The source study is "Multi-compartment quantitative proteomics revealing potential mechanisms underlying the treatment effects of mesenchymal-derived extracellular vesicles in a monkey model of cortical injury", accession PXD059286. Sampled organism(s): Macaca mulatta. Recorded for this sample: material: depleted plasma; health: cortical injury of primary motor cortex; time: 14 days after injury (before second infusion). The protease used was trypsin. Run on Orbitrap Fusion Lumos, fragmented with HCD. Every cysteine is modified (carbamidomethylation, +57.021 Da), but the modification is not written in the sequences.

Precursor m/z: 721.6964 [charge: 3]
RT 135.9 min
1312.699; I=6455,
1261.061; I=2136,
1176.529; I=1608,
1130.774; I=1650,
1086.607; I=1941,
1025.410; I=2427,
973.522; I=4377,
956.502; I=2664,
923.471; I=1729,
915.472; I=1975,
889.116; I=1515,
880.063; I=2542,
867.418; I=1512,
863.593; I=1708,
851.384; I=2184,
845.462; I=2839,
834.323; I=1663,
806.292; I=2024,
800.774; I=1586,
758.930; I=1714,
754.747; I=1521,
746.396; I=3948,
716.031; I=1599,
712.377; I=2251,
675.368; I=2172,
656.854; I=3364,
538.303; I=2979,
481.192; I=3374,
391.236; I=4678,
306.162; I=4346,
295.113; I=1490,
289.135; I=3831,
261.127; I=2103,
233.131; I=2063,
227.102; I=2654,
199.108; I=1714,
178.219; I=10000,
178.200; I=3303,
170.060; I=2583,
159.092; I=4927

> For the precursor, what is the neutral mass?
The calculation (m/z − 1.00728) × 3 returns 2162.067 Da.

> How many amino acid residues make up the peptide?
Residue count: 17.

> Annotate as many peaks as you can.
Imm-W (159.09), int. PE-CO (199.11), int. PE (227.10), int. M(+15.99)L-CO (233.13), int. M(+15.99)L (261.13), int. FM(+15.99) (295.11), a(2) (306.16), y(3) (391.24), b(3) (481.19), y(4) (538.30), y(11)++ (656.85), y(5) (675.37), y(12)-NH3++ (712.38), p-NH3+++ (716.03), y(6) (746.40), y(7) (845.46), b(6) (851.38), y(15)++ (915.47), y(8)-NH3 (956.50), y(8) (973.52), y(9) (1086.61), y(11) (1312.70)

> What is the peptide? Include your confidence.
WFM(+15.99)LEQPEIQVAHFPFK
Estimated probability: 99%
Could also be: none close

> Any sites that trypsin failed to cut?
No missed cleavages.

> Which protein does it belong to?
Serpin family F member 2 (SERPINF2, F7BTD3), residues 380 to 396 (shared; other genes: 1).

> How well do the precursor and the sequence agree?
Compared with the calculated m/z (721.6959), the error amounts to +0.7 ppm.

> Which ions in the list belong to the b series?
b3 and b6.